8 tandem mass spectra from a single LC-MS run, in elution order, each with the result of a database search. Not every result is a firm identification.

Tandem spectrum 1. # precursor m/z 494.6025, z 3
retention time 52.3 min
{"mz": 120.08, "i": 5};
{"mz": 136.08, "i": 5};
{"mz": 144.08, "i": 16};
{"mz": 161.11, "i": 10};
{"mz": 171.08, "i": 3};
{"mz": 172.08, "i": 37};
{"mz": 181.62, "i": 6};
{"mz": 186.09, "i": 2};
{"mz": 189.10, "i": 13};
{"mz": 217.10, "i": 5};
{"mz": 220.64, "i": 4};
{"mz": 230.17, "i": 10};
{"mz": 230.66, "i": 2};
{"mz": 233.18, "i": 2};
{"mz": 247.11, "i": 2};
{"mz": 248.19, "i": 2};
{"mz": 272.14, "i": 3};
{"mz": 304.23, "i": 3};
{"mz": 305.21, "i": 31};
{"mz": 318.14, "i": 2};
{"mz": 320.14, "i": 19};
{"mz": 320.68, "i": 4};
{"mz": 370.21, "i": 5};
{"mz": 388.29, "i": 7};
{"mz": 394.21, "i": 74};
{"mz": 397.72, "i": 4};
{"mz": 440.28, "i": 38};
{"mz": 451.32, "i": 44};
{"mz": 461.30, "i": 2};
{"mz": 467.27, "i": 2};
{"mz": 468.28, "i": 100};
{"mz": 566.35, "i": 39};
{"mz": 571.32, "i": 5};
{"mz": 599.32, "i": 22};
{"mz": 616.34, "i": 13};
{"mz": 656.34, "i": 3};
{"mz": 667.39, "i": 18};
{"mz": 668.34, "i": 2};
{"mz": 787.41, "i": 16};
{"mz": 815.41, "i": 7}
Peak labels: 468.28 (b1); 451.32 (y1); 566.35 (y2); 440.28 (a1); 305.21 (cleaved tag); 599.32 (b2); 667.39 (y3); 787.41 (a4); 189.10 (int(S(-h2o)F-CO)); 815.41 (b4); 136.08 (imm Y); 571.32 (a2); 120.08 (imm F); 217.10 (int(S(-h2o)F)); 318.14 (int(S(-h2o)FT)); 668.34 (b3)
Top hit: (tmtpro)-YMS(-h2o)FTDK(tmtpro), very likely, 90%
Theoretical neutral mass: 1480.7881 Da; Backbone bonds with an ion: 6 of 6; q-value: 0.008

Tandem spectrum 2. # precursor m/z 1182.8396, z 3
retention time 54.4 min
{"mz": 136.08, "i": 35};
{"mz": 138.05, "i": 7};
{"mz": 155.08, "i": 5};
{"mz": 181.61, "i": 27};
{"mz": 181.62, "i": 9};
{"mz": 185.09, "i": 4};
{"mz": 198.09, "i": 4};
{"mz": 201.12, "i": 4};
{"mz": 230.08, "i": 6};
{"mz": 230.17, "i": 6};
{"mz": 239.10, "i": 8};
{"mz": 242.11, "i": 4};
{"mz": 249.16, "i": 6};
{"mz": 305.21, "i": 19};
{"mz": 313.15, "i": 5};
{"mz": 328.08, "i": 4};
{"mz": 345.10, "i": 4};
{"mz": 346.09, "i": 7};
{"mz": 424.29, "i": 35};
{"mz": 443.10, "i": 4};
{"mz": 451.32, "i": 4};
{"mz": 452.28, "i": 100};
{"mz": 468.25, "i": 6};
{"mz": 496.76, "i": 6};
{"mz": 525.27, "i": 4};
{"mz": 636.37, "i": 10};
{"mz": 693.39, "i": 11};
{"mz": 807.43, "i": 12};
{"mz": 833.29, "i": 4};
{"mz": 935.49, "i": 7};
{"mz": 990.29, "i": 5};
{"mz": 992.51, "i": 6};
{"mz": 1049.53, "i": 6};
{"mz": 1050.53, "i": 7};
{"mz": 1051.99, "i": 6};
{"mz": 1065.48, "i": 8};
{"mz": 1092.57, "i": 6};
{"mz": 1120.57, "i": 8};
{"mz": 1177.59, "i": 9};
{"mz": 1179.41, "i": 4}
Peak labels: 452.28 (b1); 136.08 (imm Y); 424.29 (a1); 305.21 (cleaved tag); 807.43 (b5); 693.39 (b4); 636.37 (b3); 1177.59 (b10); 1120.57 (b9); 239.10 (y2); 935.49 (b6); 1050.53 (b8 iso1); 992.51 (b7); 1049.53 (b8); 1092.57 (a9); 230.08 (int(DN)); 155.08 (int(GP)); 313.15 (int(PSQ)); 345.10 (int(DND)); 242.11 (int(PSG)); 833.29 (y7); 185.09 (int(PS))
Top hit: (tmtpro)-FPSGNQGGAGPSQGSGGGTGGSVYTEDNDDDLYG, carrying a sodium ion in place of a proton (+21.982 Da) at an undetermined site, toss-up, 40%; else something unlisted, toss-up, 60%

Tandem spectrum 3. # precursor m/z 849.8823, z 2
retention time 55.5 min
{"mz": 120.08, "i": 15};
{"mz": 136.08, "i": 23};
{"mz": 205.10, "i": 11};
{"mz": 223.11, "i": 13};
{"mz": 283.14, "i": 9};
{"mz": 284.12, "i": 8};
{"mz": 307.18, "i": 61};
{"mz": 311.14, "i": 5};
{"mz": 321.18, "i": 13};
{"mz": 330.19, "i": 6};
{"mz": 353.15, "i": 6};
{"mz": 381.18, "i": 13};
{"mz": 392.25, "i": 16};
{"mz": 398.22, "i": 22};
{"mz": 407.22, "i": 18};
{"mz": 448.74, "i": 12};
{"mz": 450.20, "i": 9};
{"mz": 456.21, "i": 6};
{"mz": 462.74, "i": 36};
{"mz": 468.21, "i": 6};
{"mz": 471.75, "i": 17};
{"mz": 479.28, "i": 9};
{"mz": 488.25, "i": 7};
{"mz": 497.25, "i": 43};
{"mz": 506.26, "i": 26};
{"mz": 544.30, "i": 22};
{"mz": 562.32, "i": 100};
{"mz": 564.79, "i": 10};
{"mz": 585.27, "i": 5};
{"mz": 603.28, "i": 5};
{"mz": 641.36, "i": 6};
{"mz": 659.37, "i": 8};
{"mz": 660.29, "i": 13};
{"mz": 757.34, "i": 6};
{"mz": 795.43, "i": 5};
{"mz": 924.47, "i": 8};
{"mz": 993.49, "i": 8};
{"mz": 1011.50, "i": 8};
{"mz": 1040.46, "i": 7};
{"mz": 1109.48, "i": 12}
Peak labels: 562.32 (b3-H3PO4); 136.08 (imm Y); 392.25 (b1); 120.08 (imm F); 660.29 (b3); 381.18 (int(PPGE)); 1109.48 (b8-H2O); 479.28 (b2); 284.12 (int(PGE)); 659.37 (b4-H3PO4); 1040.46 (b7); 468.21 (int(PPGES)); 757.34 (b4)
Top hit: (tmtpro)-SST(ph)PPGESYFGVS, very likely, 85%; else something unlisted, long shot, 15%
Theoretical neutral mass: 1697.7510 Da; Backbone bonds with an ion: 5 of 12; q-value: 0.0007; Cleavage: one end was not made by the enzyme

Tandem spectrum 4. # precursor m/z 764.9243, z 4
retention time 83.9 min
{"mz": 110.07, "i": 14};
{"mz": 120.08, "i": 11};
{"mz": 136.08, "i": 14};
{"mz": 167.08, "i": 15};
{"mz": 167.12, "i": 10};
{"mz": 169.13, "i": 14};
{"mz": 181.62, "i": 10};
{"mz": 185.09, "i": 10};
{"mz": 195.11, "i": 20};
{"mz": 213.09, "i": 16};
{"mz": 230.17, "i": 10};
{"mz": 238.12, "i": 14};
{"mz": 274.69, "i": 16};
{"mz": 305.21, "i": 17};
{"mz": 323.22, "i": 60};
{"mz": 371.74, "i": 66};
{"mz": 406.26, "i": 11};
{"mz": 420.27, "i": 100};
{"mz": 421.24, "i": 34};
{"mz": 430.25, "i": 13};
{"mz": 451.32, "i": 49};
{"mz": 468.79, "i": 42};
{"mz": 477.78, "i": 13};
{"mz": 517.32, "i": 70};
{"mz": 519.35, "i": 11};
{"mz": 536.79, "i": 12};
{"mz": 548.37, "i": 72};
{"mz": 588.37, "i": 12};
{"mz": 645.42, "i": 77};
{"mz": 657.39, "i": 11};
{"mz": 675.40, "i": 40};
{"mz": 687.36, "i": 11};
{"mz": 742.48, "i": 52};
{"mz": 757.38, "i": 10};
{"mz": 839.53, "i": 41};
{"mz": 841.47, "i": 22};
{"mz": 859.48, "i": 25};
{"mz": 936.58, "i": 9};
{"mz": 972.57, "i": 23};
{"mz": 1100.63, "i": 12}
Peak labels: 420.27 (y5++); 645.42 (y3); 548.37 (y2); 517.32 (y7++); 371.74 (y4++); 323.22 (y3++); 742.48 (y4); 451.32 (y1); 468.79 (y6++); 839.53 (y5); 675.40 (b4-H3PO4); 859.48 (b6-H3PO4); 972.57 (b7-H3PO4); 195.11 (int(PP)); 305.21 (cleaved tag); 274.69 (y2++); 167.08 (int(PS-H2O)); 1100.63 (b8-H3PO4); 588.37 (b3-H2O); 519.35 (b2); 406.26 (b1); 657.39 (y10-NH3++); 167.12 (int(PP-CO)); 185.09 (int(PS)); 936.58 (y6)
Top hit: (tmtpro)-TLSS(ph)PSLQTDGIAATPVPPPPPPK(tmtpro), toss-up, 55%; else (tmtpro)-TLS(ph)SPSLQTDGIAATPVPPPPPPK(tmtpro), long shot, 35%

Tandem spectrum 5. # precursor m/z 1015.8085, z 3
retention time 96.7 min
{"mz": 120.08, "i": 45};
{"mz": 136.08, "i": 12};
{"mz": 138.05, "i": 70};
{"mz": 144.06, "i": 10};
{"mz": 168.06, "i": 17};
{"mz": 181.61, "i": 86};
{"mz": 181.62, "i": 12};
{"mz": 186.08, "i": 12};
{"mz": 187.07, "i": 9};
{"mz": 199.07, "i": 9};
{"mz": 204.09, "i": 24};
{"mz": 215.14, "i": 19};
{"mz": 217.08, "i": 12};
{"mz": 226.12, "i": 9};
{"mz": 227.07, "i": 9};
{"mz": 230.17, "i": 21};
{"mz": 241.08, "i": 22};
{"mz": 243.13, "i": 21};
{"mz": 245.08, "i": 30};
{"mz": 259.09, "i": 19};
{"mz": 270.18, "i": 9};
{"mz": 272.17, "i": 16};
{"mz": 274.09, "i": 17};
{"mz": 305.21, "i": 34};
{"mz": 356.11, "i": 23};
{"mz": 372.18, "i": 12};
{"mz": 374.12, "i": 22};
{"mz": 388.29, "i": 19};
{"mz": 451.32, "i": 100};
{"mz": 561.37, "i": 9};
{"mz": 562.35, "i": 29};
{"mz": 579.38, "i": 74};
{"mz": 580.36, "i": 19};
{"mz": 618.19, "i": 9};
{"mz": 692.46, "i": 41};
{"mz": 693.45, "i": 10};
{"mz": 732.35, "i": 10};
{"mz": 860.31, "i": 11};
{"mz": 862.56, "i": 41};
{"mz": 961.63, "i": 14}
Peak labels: 451.32 (y1); 579.38 (y2); 120.08 (imm F); 692.46 (y3); 862.56 (y5); 305.21 (cleaved tag); 245.08 (int(ED)); 562.35 (y2-NH3); 356.11 (int(EED-H2O)); 241.08 (int(EE-H2O)); 374.12 (int(EED)); 243.13 (b2); 215.14 (a2); 259.09 (int(EE)); 961.63 (y6); 217.08 (int(ES)); 372.18 (b3); 860.31 (b7); 199.07 (int(ES-H2O)); 227.07 (int(ED-H2O)); 561.37 (y2-H2O); 187.07 (int(GE)); 270.18 (int(LVG))
Top hit: LEEEDEDEEDGESGC(cam)TFLVGLIQK(tmtpro), very likely, 90%
Theoretical neutral mass: 3044.3981 Da; Backbone bonds with an ion: 8 of 23; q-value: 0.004

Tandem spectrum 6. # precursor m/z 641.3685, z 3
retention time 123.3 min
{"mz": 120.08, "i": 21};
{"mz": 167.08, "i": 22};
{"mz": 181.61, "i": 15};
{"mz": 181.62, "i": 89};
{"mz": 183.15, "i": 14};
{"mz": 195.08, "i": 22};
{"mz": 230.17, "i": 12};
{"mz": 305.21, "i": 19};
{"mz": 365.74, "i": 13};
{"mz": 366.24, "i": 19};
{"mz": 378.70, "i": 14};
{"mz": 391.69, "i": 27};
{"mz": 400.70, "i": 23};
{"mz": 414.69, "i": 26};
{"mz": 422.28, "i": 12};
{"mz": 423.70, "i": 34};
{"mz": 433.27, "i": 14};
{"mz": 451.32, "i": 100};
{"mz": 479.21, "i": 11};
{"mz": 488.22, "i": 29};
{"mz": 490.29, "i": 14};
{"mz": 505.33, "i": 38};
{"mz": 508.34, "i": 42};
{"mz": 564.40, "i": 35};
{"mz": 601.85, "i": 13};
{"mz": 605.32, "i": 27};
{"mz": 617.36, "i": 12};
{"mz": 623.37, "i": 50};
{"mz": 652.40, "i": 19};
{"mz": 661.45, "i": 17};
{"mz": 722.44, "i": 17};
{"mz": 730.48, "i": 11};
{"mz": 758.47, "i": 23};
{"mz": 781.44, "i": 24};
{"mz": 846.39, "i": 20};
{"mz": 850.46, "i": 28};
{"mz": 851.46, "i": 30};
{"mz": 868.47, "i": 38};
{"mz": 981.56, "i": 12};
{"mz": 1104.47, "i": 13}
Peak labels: 451.32 (y1); 868.47 (b5); 505.33 (b2); 564.40 (y2); 851.46 (b5-H2O iso1); 850.46 (b5-H2O); 781.44 (b4); 120.08 (imm F); 652.40 (b3); 305.21 (cleaved tag); 661.45 (y3); 365.74 (y4-H3PO4++); 981.56 (b6); 422.28 (y5-H3PO4++); 730.48 (y4-H3PO4)
Top hit: (tmtpro)-SLFESLIS(ph)PIK(tmtpro), near certain, 99%
Theoretical neutral mass: 1921.0823 Da; Backbone bonds with an ion: 8 of 10; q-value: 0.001; Cleavage: one end was not made by the enzyme

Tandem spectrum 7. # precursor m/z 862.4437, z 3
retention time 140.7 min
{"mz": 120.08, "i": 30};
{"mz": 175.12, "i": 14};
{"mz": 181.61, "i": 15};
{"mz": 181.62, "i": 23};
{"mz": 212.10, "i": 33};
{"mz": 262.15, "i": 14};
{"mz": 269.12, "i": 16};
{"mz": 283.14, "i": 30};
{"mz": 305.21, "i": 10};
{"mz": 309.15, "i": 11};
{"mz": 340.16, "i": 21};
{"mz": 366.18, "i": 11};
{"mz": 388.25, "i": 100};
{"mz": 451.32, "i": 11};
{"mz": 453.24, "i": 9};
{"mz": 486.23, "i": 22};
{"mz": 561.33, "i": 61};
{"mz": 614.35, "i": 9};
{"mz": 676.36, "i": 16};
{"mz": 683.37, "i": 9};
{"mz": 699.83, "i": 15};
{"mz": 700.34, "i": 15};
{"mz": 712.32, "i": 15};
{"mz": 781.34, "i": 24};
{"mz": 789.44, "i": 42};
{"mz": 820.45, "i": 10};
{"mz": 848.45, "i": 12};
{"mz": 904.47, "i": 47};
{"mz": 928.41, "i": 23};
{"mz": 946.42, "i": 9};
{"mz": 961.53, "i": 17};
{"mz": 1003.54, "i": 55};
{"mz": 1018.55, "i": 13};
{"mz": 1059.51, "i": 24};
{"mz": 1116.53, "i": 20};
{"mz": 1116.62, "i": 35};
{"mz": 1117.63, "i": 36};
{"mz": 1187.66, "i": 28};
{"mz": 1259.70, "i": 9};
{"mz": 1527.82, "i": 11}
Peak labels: 561.33 (y5); 1003.54 (y9); 904.47 (y8); 789.44 (y7); 1117.63 (y10 iso1); 1116.62 (y10); 212.10 (int(PN)); 283.14 (int(PNA)); 120.08 (imm F); 1187.66 (y11); 781.34 (b4-H2O); 1059.51 (b6); 928.41 (b5-H2O); 486.23 (b1); 340.16 (int(GPNA)); 1116.53 (b7); 961.53 (b6-H3PO4); 269.12 (int(GPN)); 676.36 (y6); 712.32 (b3); 262.15 (y2); 175.12 (y1); 1018.55 (b7-H3PO4); 848.45 (b5-H3PO4); 820.45 (y16++); 305.21 (cleaved tag); 946.42 (b5); 614.35 (b3-H3PO4)
Top hit: (tmtpro)-T(ph)PESFLGPNAALVDLDSLVSR, near certain, 99%
Theoretical neutral mass: 2584.3110 Da; Backbone bonds with an ion: 14 of 20; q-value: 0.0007

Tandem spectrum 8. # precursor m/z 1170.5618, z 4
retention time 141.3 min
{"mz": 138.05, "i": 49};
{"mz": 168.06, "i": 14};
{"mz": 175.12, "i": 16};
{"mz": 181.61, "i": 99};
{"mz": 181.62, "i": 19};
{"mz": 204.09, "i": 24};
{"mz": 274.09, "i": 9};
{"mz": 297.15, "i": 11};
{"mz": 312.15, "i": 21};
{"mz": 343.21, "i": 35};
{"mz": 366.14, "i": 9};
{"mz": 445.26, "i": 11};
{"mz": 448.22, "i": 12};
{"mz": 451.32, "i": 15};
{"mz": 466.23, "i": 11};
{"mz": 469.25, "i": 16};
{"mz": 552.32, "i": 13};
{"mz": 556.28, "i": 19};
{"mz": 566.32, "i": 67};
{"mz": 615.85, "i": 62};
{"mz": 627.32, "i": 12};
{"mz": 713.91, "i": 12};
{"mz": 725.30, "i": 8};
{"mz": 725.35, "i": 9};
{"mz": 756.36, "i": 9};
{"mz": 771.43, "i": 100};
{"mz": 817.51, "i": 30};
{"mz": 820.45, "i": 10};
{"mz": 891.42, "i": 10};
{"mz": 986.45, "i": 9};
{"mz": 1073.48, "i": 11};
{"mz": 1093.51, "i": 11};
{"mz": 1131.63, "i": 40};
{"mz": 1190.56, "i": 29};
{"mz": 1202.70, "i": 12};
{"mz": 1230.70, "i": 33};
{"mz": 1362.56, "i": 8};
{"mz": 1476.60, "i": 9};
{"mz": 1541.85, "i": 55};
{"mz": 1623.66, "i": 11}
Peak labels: 771.43 (b11++); 566.32 (b7++); 615.85 (b8++); 1541.85 (b11); 1131.63 (b7); 343.21 (y3); 1230.70 (b8); 312.15 (int(PVD)); 556.28 (y6-H3PO4); 469.25 (y5-H3PO4); 175.12 (y1); 713.91 (b10++); 1202.70 (a8); 627.32 (y7-H3PO4); 1623.66 (y15-H3PO4); 297.15 (int(PAQ)); 445.26 (b5++); 1073.48 (y11-H3PO4); 466.23 (int(PPPSS)); 1476.60 (y14-H3PO4); 986.45 (y10-H3PO4); 756.36 (y8-H3PO4); 1362.56 (y13-H3PO4); 725.30 (y7)
Top hit: (tmtpro)-RGLEELEVPVDPPPSSPAQEALDLLFNC(cam)ESTEEASGS(ph)PAR via the M+1 peak, very likely, 90%
Theoretical neutral mass: 4677.2118 Da; Backbone bonds with an ion: 8 of 39; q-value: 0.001

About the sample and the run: The origin of the sample is Homo sapiens. Experimental condition: strain: RPE1; material: cells; tmt mix: wild type and Cdh1 mutant, barasertib and untreated. The digest was prepared with trypsin. Acquired on Orbitrap Eclipse with HCD.